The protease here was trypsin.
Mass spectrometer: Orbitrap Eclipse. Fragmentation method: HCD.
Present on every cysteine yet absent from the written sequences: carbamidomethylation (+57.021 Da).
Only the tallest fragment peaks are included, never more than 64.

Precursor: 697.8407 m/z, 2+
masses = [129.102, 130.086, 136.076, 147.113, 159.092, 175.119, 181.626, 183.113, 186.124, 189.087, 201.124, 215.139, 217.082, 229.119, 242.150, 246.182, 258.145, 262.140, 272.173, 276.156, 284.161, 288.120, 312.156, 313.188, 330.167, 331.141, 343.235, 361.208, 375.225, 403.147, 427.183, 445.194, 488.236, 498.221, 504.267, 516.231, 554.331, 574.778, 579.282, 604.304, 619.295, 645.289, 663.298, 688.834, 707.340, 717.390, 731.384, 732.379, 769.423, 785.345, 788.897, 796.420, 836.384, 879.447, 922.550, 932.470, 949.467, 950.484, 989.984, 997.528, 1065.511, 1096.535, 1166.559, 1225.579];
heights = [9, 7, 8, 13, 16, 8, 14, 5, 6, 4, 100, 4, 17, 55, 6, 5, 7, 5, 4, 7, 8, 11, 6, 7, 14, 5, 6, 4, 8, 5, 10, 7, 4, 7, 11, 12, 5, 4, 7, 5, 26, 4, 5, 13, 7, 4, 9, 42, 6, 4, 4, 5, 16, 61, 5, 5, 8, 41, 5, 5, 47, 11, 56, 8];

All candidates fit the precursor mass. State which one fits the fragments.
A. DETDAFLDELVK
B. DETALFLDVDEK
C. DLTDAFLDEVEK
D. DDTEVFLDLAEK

Answer: C
Tally of matched b and y ions: 2 for A, 2 for B, 15 for C and 2 for D.

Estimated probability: 0.99
Assignments: 129.102 (y_1-18), 130.086 (y_1-17), 147.113 (y_1), 189.087 (int TD-28), 201.124 (a_2), 215.139 (int LT), 217.082 (int TD), 229.119 (b_2), 258.145 (y_2-18), 276.156 (y_2), 288.120 (int TDA), 312.156 (b_3-18), 330.167 (b_3), 375.225 (y_3), 427.183 (b_4-18), 445.194 (b_4), 488.236 (a_5), 498.221 (b_5-18), 504.267 (y_4), 516.231 (b_5), 574.778 (y_10-18^2), 619.295 (y_5), 645.289 (b_6-18), 663.298 (b_6), 688.834 (precursor-18^2), 732.379 (y_6), 879.447 (y_7), 932.470 (y_8-18), 950.484 (y_8), 1065.511 (y_9), 1166.559 (y_10)
Another precursor seems to contribute: LQALQSQVEFLEQSMVDK [z=3] - 242.150 (b_2), 262.140 (y_2), 313.188 (b_3), 361.208 (y_3), 554.331 (b_5), 579.282 (y_5), 707.340 (y_6), 769.423 (b_7), 836.384 (y_7), 949.467 (y_8), 997.528 (b_9), 1096.535 (y_9), 1225.579 (y_10)